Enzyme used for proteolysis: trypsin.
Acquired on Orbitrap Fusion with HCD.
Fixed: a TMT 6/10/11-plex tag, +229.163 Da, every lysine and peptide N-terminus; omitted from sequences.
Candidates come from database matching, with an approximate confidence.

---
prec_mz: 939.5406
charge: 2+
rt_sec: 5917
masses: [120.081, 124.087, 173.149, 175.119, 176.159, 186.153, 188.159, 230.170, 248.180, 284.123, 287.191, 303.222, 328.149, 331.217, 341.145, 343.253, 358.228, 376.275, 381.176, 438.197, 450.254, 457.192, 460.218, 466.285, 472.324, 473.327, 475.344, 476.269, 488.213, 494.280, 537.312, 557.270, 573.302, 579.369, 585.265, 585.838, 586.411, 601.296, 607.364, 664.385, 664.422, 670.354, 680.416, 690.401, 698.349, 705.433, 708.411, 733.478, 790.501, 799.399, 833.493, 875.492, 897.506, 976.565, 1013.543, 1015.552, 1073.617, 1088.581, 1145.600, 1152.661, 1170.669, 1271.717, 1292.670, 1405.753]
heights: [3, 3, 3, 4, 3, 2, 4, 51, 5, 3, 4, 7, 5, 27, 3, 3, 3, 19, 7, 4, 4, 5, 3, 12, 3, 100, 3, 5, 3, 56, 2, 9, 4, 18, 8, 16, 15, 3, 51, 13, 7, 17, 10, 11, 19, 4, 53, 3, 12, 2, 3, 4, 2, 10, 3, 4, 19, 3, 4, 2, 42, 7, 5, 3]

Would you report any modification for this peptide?
Nope.

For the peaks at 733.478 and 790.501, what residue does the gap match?
Spacing 57.023 -> glycine (G), residue mass 57.021.

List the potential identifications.
TYITPPGEGFLPK - near certain

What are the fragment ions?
{"120.081": "Imm-F", "230.170": "cleaved tag", "284.123": "PGE internal", "303.222": "a1", "331.217": "b1", "341.145": "PGEG internal", "376.275": "y1", "381.176": "PPGE internal", "438.197": "PPGEG internal", "466.285": "a2", "473.327": "y2", "476.269": "b2-H2O", "488.213": "PGEGF internal", "494.280": "b2", "537.312": "y8^2+", "579.369": "a3", "585.265": "PPGEGF internal", "585.838": "y9^2+", "586.411": "y3", "601.296": "PGEGFL internal", "607.364": "b3", "680.416": "a4", "690.401": "b4-H2O", "708.411": "b4", "733.478": "y4", "790.501": "y5", "976.565": "y7", "1073.617": "y8", "1088.581": "b8", "1145.600": "b9", "1152.661": "y9-H2O", "1170.669": "y9", "1271.717": "y10", "1292.670": "b10", "1405.753": "b11"}

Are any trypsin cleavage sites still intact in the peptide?
None present.